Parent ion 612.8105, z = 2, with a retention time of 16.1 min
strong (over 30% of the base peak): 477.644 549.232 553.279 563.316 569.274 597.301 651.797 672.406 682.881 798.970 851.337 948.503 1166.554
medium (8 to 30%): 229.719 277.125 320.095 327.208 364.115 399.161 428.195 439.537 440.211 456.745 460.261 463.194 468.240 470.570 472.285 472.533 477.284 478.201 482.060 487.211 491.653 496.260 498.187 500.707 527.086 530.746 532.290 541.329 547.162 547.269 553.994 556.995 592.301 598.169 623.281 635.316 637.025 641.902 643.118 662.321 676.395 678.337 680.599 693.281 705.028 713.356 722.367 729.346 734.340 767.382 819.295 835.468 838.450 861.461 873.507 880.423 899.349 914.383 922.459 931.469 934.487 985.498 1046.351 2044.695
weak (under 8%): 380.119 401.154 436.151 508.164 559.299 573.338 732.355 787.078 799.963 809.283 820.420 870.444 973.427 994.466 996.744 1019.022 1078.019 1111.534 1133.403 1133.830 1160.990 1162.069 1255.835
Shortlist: {"LM(+31.99)SNALSTVTR": 0.90}
PTMs: dioxidation on M2 | Formula: C49H89N15O19S | Mass error: -9.4 ppm | Intensity explained: 16% | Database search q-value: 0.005 | Protein match: Mitochondrial carrier homolog 1 (MTCH1, Q9NZJ7) | Protein's organism: Homo sapiens | Measured neutral mass: 1223.606 Da
Fragment assignments:
| m/z | ion |
|---|---|
| 277.13 | b2 |
| 478.20 | b4 |
| 547.27 | y10-H2O 2+ |
| 549.23 | b5 |
| 563.32 | y5 |
| 662.32 | b6 |
| 676.40 | y6 |
| 931.47 | b9-H2O |
| 948.50 | y9 |
| 1111.53 | y10 |

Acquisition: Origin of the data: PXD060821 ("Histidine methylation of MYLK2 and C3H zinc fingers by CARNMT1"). The study's record names Caenorhabditis elegans and Homo sapiens. The study characterises CARNMT1 as a protein histidine methyltransferase and identifies its cellular substrates. Extracts, subcellular fractions and GFP-Trap purified RNF113A-GFP from wild-type and CARNMT1 knockout HEK293-derived Flp-In T-REx cells were analysed by protein mass spectrometry to find histidine methylation present in wild type but missing in knockout cells. Recorded for this sample: strain: Flp-In T-REx 293 (HEK293-derived). Peptides were produced with trypsin as the protease. Tandem mass spectra were obtained on timsTOF Pro.